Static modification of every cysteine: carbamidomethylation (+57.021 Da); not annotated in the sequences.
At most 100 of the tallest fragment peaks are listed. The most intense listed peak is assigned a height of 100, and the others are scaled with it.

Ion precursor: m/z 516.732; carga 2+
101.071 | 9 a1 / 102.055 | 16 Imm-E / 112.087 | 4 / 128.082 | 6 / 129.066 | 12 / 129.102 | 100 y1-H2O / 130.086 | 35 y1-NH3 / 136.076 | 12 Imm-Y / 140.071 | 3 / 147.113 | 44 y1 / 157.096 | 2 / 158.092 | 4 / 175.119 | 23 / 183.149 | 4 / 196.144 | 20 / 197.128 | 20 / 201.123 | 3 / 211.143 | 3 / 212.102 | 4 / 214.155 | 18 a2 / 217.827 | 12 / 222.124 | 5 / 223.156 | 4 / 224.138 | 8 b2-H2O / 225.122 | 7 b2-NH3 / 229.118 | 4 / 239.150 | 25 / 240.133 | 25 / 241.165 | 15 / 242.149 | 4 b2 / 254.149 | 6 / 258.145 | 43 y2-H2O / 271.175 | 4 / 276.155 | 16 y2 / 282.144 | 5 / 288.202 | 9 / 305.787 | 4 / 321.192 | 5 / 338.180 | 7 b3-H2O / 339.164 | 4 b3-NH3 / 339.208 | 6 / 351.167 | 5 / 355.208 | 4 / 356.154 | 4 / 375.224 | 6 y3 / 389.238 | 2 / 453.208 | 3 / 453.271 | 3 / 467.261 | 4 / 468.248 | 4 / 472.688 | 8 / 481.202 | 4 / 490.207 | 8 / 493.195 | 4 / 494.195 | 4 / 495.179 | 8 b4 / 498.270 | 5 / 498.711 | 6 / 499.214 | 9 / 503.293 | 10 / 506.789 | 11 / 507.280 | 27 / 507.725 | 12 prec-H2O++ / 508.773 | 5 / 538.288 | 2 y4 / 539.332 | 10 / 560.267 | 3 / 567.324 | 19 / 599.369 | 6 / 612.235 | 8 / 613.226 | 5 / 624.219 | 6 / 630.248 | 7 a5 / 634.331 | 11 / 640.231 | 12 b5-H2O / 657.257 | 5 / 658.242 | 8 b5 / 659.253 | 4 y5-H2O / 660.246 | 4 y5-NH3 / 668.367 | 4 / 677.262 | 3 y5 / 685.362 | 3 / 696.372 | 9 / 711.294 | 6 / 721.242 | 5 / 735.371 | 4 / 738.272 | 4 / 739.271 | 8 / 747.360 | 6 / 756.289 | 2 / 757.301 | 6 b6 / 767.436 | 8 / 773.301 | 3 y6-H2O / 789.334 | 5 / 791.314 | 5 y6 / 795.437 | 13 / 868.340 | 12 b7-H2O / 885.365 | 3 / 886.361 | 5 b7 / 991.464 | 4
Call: QINDYVEK, carrying an aluminium ion in place of three protons (+23.958 Da) at an undetermined site (fairly confident)
Organism: Homo sapiens

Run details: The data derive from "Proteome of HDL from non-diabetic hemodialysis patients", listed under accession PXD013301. organism=Homo sapiens. Conditions of this sample: material: HDL from plasma; clinical group: healthy control (potential kidney donor). The peptides come from proteins digested with trypsin. The experiment used Q Exactive as its mass spectrometer.